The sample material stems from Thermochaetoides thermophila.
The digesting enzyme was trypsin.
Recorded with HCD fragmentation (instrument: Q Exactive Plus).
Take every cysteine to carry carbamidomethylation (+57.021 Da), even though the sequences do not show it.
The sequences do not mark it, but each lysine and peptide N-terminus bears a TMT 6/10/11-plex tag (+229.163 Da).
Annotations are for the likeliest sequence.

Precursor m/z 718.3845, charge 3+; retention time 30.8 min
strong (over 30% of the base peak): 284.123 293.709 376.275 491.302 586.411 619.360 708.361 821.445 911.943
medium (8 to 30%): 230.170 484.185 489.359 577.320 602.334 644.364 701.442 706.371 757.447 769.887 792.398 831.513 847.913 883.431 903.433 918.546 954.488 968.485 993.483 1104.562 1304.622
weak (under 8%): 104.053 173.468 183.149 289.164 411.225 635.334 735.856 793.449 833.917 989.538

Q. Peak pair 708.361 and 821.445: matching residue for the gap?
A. A difference of 113.084 is observed; it matches leucine or isoleucine (L/I), residue mass 113.084.

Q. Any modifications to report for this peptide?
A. Yes, oxidation on M3.

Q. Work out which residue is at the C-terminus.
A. Residue: lysine (K).

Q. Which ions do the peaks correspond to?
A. 376.275 [y1+ +K], 491.302 [y2+ +D], 619.360 [y3+ +Q], 831.513 [y5+ +LV], 918.546 [y6+ +S], 577.320 [b3+ +SLM(ox)], 708.361 [b4+ +M], 821.445 [b5+ +L], 989.538 [b7+ +PA], 1104.562 [b8+ +D], 602.334 [y3-NH3+], 644.364 [b4-CH4SO+], 757.447 [b5-CH4SO+], 1304.622 [b10-H2O+], 793.449 [a5+], 284.123 [int PAD], 104.053 [imm M], 230.170 [whole tag]

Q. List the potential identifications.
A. SLM(ox)MLPADMSLVQDK, firm

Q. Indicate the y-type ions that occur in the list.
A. y1, y2, y3, y5 and y6.

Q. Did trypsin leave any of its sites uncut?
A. No missed sites.

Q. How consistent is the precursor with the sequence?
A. The calculated value is m/z 718.3855, and the resulting error is -1.4 ppm.

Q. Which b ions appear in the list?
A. b3, b4, b5, b7 and b8.